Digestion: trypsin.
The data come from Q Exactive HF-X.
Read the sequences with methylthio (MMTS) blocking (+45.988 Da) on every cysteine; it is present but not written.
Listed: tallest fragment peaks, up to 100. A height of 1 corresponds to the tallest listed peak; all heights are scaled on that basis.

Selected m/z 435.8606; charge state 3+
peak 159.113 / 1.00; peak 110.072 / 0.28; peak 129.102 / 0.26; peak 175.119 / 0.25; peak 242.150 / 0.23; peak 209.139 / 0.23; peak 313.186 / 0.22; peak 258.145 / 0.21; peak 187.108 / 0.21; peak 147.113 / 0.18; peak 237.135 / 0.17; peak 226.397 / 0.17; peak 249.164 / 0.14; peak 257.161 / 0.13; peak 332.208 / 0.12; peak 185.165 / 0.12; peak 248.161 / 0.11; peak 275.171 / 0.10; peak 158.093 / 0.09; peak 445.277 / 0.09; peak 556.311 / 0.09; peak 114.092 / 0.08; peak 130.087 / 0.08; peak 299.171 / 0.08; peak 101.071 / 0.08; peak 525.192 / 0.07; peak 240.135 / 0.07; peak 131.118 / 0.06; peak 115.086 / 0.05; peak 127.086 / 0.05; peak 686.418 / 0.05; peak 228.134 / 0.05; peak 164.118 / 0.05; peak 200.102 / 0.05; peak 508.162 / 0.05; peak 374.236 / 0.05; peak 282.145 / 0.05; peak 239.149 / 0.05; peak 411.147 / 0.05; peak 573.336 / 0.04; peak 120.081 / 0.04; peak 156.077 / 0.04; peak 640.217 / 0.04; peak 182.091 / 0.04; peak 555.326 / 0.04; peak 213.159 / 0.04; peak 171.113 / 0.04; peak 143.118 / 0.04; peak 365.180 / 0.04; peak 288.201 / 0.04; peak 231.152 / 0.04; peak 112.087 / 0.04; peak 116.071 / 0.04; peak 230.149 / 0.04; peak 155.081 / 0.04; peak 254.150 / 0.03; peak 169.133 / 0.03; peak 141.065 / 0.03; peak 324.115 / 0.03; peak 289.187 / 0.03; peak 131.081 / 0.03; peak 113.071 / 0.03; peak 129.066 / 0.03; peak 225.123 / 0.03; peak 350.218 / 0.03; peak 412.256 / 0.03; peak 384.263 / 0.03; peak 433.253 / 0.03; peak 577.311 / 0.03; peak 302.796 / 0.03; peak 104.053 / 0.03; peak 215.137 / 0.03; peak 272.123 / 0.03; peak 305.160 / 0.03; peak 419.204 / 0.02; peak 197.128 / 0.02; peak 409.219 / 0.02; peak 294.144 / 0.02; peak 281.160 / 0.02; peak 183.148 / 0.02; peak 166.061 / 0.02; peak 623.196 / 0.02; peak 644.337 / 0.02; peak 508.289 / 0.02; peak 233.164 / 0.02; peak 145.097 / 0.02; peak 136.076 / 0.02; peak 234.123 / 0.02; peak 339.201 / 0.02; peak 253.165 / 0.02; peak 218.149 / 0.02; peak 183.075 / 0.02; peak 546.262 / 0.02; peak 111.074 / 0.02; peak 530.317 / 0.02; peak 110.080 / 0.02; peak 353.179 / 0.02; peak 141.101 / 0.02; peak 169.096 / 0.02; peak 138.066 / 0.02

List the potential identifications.
HVLTGSADNSCR (firm)

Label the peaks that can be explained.
110.072 imm(H), 111.074 imm(H) 13C, 112.087 imm(R-NH3), 158.093 y1-NH3, 175.119 y1, 209.139 a2, 237.135 b2, 324.115 y2, 332.208 b3-H2O, 350.218 b3, 411.147 y3, 433.253 b4-H2O, 508.162 y4-NH3, 508.289 b5, 525.192 y4, 577.311 b6-H2O, 623.196 y5-NH3, 640.217 y5

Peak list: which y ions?
y1, y2, y3, y4 and y5.

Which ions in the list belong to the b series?
b2, b3 and b5.

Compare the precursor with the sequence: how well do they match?
Calc. m/z 435.8607, error -0.1 ppm.